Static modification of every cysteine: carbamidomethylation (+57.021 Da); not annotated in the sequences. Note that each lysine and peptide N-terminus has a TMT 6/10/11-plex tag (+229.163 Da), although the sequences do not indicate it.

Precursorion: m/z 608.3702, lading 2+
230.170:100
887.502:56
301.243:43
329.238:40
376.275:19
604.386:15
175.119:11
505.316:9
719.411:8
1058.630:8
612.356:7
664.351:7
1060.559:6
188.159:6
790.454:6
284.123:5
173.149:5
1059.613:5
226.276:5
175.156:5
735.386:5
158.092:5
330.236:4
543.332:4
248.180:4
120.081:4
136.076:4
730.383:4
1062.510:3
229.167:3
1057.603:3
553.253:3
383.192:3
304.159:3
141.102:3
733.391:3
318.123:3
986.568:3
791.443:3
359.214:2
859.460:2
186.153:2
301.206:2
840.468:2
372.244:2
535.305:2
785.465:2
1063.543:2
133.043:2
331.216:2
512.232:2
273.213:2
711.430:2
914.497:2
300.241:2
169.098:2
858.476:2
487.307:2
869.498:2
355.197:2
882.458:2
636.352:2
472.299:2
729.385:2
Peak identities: 376.28 y1 +K | 505.32 y2 +E | 604.39 y3 +V | 719.41 y4 +D | 790.45 y5 +A | 887.50 y6 +P | 329.24 b1 +V | 612.36 b4 +PAD | 711.43 b5 +V | 840.47 b6 +E | 487.31 y2-18 | 869.50 y6-18 | 301.24 a1 | 141.10 internal-PA-28 | 169.10 internal-PA | 284.12 internal-PAD | 383.19 internal-PADV | 512.23 internal-PADVE | 230.17 cleaved tag
Match: VPADVEK [0.99]
Modified residues: only the fixed ones
Formula: C49[13C]8H96N10[15N]2O16
Calculated mass: 1214.7276 Da
Mass error: -1.5 ppm
Intensity explained: 68%
Bonds covered: 6 of 6
From protein: Sorting nexin-30 (SNX30, Q5VWJ9)
Taxon: Homo sapiens
Stretches of unproven order: none

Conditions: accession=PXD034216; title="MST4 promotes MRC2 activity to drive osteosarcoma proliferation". Species of origin: Homo sapiens. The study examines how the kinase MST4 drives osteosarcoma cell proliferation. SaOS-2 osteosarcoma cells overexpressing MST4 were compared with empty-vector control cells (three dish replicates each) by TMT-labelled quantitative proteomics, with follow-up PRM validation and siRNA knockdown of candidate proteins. Conditions of this sample: strain: SaOS-2; material: osteosarcoma cells; tmt mix: MST4 overexpression and empty vector control, three replicates each. Protein digestion was performed with trypsin. Acquired on Orbitrap Fusion with HCD.